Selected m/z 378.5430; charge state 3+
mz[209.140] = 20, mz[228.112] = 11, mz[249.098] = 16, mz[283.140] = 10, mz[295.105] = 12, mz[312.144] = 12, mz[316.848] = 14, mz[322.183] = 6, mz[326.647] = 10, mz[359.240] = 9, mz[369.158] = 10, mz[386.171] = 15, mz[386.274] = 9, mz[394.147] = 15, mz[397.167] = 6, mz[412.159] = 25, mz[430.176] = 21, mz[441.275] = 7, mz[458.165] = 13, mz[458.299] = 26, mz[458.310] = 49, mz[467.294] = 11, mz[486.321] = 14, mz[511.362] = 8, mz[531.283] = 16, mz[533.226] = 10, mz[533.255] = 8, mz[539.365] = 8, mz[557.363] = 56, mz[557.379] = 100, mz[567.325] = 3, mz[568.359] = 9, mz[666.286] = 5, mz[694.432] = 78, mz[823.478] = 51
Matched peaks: 283.140 a2+; 359.240 y3+; 441.275 y4-NH3+; 458.310 y4+; 557.379 y5+; 694.432 y6+; 823.478 y7+
First choice: FYEHVVIAR
Est. probability: 0.99
Not ruled out: none
Modified residues: none; Molecular formula: C54H80N14O13; Monoisotopic mass: 1132.6029 Da; Precursor mass error: +3.7 ppm; Explained intensity: 44%; Bonds covered: 5 of 8; Protein match: Small ribosomal subunit protein bS6 (rpsF, B8GVN6); Location: 3-11; Organism: Caulobacter vibrioides; Specificity: one end was not made by the enzyme; Residues whose order the peaks leave open: F1-Y2, I7-R9

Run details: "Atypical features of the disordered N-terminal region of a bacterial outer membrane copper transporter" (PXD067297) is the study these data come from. The sample was obtained from Caulobacter vibrioides NA1000. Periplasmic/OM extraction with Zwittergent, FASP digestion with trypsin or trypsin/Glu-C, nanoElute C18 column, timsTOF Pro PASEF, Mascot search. Conditions of this sample: strain: NA1000; medium: PYE. enzyme=trypsin. The instrument in this experiment was timsTOF Pro.